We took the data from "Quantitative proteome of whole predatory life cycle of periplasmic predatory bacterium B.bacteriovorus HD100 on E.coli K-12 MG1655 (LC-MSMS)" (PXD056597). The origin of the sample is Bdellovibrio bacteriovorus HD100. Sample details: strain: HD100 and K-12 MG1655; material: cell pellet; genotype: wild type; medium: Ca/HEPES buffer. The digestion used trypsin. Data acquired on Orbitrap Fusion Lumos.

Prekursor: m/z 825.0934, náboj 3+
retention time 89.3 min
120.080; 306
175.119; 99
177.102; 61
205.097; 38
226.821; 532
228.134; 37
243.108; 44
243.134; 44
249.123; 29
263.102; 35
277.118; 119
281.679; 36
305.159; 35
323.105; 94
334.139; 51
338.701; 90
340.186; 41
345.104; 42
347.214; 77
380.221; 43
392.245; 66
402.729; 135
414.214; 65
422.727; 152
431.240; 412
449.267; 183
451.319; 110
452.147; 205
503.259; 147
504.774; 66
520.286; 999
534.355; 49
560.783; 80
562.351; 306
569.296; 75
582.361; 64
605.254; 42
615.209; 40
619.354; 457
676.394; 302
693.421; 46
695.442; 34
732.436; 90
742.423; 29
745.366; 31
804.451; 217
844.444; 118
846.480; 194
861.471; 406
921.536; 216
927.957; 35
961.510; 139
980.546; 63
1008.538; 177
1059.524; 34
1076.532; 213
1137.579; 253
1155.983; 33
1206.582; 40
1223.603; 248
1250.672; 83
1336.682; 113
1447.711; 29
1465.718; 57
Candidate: [TMTpro]-SGLNQGFELFDDNIVPTFR
Certainty: almost certain
Theoretical neutral mass: 2472.2610 Da
Precursor error: -1.1 ppm
Backbone bonds with an ion: 16 of 18
From protein: Sulfatase N-terminal domain-containing protein (Bd0476, Q6MQJ0)
Species: Bdellovibrio bacteriovorus
Order not fixed by the main ion series: P16-F18
Fragment annotation: 120.08 is imm(F); 175.12 is y1; 177.10 is GF-CO internal; 205.10 is GF internal; 228.13 is LN internal; 243.11 is NQ internal; 243.13 is EL internal; 249.12 is TF internal; 263.10 is FD internal; 277.12 is FE internal; 305.16 is y2-NH3; 334.14 is GFE internal; 345.10 is DDN internal; 392.25 is b1; 449.27 is b2; 503.26 is y4-NH3; 520.29 is y4; 534.36 is a3; 562.35 is b3; 619.35 is y5; 676.39 is b4; 732.44 is y6; 804.45 is b5; 844.44 is b6-NH3; 846.48 is y7; 861.47 is b6; 961.51 is y8; 980.55 is a7; 1008.54 is b7; 1076.53 is y9; 1137.58 is b8; 1206.58 is y10-NH3; 1223.60 is y10; 1250.67 is b9; 1336.68 is y11; 1447.71 is y12-H2O; 1465.72 is y12